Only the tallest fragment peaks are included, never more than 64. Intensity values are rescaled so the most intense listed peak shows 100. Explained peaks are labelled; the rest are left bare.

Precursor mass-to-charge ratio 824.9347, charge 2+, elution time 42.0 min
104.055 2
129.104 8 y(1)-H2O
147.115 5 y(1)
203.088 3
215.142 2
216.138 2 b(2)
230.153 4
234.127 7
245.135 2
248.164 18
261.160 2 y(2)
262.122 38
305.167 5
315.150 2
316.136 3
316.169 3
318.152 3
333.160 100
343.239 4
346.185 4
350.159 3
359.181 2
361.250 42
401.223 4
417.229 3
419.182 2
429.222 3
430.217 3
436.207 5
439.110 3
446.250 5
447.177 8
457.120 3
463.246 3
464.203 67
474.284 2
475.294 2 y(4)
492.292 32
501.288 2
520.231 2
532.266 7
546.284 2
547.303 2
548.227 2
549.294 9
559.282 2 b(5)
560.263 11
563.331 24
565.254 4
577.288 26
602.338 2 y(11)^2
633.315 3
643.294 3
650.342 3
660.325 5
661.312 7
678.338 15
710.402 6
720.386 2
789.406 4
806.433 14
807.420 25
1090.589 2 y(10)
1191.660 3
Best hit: SKDDINSSVIDTLNK, strong, 90%
Modified residues: none | Molecular formula: C68H117N19O28 | Precursor error: +14.1 ppm | Matched intensity: 4% | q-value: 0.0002

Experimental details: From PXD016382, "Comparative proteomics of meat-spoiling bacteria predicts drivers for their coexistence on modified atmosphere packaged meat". Conditions of this sample: material: bacterial cells; medium: meat simulation medium; time: exponential growth phase. Enzyme: trypsin. MS2 spectra: HCD, acquired on Q Exactive HF-X.